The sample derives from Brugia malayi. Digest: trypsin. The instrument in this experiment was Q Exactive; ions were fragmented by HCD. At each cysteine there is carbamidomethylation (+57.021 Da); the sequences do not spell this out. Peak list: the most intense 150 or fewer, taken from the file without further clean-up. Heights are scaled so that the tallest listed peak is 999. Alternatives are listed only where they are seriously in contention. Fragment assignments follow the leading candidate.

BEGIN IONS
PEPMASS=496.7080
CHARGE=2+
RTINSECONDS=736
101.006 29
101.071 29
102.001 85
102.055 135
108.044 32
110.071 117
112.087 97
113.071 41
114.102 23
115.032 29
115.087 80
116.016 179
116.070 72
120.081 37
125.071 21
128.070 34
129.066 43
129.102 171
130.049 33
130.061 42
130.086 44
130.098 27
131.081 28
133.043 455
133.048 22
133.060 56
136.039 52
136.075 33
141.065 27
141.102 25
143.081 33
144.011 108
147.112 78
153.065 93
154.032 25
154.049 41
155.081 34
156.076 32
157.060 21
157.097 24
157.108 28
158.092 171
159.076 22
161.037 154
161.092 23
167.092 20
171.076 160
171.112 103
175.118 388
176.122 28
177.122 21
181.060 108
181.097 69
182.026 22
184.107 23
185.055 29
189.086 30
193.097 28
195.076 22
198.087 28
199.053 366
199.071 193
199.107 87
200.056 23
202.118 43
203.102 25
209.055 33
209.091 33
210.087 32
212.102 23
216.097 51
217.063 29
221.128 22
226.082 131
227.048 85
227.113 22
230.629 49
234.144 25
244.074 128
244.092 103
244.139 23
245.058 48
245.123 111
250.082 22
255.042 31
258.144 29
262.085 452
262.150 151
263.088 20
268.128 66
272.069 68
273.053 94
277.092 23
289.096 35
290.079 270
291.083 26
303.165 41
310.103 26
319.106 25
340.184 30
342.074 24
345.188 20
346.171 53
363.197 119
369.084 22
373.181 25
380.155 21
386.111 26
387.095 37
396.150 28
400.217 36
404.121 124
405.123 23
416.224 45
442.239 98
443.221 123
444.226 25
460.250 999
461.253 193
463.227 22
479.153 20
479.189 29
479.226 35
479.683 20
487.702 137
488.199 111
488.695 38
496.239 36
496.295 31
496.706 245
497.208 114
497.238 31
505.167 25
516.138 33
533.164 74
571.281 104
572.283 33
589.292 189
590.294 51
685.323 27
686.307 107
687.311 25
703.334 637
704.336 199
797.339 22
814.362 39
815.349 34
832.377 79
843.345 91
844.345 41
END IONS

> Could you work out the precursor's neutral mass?
The value is 991.401 Da, the product of (m/z − 1.00728) and 2.

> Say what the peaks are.
y1 (175.118) | y2 (262.150) | y3 (363.197) | y4 (460.250) | y4++ (230.629) | y5 (589.292) | y6 (703.334) | y7 (832.377) | b2 (290.079) | b3 (404.121) | b4 (533.164) | y1-H2O (157.108) | y1-NH3 (158.092) | y2-H2O (244.139) | y2-NH3 (245.123) | y3-H2O (345.188) | y3-NH3 (346.171) | y4-H2O (442.239) | y4-NH3 (443.221) | y5-H2O (571.281) | y6-H2O (685.323) | y6-NH3 (686.307) | y7-H2O (814.362) | y7-NH3 (815.349) | b2-H2O (272.069) | b3-H2O (386.111) | b3-NH3 (387.095) | b4-NH3 (516.138) | a1 (133.043) | a2 (262.085) | a4 (505.167) | precursor-H2O++ (487.702) | precursor++ (496.706) | internal TS-CO (161.092) | internal TS-H2O (171.076) | internal PT-CO (171.112) | internal PT-H2O (181.097) | internal TS (189.086) | internal PT (199.107) | internal EN-CO (216.097) | internal EN-H2O (226.082) | internal EN (244.092) | imm(E) (102.055) | imm(R-NH3) (112.087) | y1 iso1 (176.122) | a2 iso1 (263.088) | b2 iso1 (291.083) | b3 iso1 (405.123) | y4-NH3 iso1 (444.226) | y4 iso1 (461.253) | precursor++ iso1 (497.208) | y5-H2O iso1 (572.283) | y5 iso1 (590.294) | y6-NH3 iso1 (687.311) | y6 iso1 (704.336)

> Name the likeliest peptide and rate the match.
CENEPTSR 99%

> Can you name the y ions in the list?
y1, y2, y3, y4, y5, y6 and y7.

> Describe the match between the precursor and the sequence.
Taking 496.7087 as the calculated m/z, the error equals -1.5 ppm.